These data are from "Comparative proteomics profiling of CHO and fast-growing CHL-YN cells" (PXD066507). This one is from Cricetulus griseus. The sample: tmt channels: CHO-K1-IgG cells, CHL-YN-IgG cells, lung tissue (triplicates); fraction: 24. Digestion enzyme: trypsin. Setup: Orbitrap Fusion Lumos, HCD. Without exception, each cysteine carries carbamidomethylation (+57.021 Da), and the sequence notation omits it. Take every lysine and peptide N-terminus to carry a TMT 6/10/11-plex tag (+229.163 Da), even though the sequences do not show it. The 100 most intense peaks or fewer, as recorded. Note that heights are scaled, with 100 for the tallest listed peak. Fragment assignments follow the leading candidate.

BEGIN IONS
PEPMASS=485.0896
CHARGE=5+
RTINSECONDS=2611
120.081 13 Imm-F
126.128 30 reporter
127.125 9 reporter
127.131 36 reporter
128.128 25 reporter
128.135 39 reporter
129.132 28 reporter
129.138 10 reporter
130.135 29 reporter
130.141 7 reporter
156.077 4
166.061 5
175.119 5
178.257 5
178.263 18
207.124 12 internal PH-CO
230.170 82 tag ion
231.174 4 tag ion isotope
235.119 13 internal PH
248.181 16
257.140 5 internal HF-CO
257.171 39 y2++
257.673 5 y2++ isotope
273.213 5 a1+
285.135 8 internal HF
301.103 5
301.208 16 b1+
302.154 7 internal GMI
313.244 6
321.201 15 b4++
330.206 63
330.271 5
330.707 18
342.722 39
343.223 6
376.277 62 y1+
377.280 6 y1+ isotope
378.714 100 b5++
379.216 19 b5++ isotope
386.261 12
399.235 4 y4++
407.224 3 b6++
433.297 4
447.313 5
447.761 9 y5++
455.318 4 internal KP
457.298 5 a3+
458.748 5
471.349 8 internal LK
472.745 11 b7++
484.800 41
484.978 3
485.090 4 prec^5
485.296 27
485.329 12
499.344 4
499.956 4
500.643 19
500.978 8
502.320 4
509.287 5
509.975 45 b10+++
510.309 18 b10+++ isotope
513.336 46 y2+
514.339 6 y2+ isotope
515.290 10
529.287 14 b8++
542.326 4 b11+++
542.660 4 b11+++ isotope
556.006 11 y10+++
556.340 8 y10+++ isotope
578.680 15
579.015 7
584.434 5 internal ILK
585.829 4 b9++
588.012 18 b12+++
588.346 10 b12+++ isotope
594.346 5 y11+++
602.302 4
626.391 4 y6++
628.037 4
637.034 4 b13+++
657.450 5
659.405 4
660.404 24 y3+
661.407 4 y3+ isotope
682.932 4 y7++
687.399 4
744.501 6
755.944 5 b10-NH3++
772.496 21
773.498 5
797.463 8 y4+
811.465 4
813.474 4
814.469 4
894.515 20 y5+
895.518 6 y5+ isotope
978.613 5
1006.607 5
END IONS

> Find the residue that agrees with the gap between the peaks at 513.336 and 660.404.
The match is phenylalanine (F): gap 147.068, residue mass 147.068.

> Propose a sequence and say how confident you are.
1) APSRN(deam)GMILKPHFHK, probability 99%